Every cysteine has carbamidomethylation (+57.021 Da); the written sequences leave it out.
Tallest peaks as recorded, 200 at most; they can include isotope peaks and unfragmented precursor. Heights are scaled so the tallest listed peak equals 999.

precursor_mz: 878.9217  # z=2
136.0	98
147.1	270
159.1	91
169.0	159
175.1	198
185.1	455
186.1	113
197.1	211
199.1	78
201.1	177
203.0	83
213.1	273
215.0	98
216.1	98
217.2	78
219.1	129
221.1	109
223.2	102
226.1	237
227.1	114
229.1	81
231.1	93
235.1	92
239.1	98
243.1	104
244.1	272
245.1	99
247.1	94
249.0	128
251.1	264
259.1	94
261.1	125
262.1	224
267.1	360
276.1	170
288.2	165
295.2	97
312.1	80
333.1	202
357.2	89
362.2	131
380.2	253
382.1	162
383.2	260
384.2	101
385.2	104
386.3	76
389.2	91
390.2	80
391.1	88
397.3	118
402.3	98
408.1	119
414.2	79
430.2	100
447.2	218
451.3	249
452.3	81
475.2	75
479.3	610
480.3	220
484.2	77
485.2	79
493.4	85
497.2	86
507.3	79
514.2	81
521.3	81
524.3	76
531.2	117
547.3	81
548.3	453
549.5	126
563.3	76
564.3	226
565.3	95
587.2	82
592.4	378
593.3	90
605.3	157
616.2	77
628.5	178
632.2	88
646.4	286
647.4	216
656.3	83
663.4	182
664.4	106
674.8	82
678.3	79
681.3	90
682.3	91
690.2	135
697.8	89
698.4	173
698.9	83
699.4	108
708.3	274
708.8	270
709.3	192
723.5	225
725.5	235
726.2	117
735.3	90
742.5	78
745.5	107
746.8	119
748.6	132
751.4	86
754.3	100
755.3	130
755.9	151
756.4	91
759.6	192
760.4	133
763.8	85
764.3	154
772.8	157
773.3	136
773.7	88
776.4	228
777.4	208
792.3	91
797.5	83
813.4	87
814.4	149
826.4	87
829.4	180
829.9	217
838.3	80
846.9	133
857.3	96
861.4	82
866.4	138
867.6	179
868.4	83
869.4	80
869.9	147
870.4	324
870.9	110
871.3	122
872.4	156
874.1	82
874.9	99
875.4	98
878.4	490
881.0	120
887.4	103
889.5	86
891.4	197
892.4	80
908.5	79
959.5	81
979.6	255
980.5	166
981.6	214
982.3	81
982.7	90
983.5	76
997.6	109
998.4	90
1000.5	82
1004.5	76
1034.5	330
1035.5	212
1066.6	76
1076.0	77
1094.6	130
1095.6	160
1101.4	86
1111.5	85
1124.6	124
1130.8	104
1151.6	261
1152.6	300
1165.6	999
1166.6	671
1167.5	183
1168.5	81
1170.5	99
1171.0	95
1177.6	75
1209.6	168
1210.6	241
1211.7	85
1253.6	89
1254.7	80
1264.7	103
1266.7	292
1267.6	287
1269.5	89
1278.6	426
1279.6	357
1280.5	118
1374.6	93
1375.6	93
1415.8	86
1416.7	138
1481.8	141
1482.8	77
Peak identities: 1165.6 = y10; 1166.6 = y10 iso1; 479.3 = b4; 185.1 = a2; 548.3 = y5; 1278.6 = y11; 592.4 = b5; 1279.6 = y11 iso1; 1034.5 = y9; 244.1 = y2-H2O; 147.1 = y1; 451.3 = a4; 776.4 = y7; 564.3 = a5; 723.5 = b6; 262.1 = y2; 480.3 = b4 iso1; 447.2 = y4; 981.6 = b8; 1035.5 = y9 iso1; 333.1 = y3; 891.4 = y8; 663.4 = y6; 1209.6 = b10; 869.9 = prec-H2O²⁺; 866.4 = b7; 1094.6 = b9; 549.5 = y5 iso1; 593.3 = b5 iso1; 1415.8 = y12; 892.4 = y8 iso1; 1066.6 = a9
Best candidate: VIEHIME(+14.02)DLDTNADK
Confidence in the match: 90%
Precursor error: -3.5 ppm
Explained intensity: 29%
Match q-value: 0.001
Protein match: Protein S100-A9 (S100A9, P06702)
Organism: Homo sapiens
Residues whose order the peaks leave open: V1-E3

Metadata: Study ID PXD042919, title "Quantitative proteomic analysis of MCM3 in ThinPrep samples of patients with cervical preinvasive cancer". The biological material was derived from Homo sapiens. Recorded for this sample: material: cervical cytology cells (ThinPrep liquid-based sample); method: Orbitrap Fusion, DDA. The enzyme used for digestion was trypsin. MS2 resolution: low (0.5 m/z tolerance).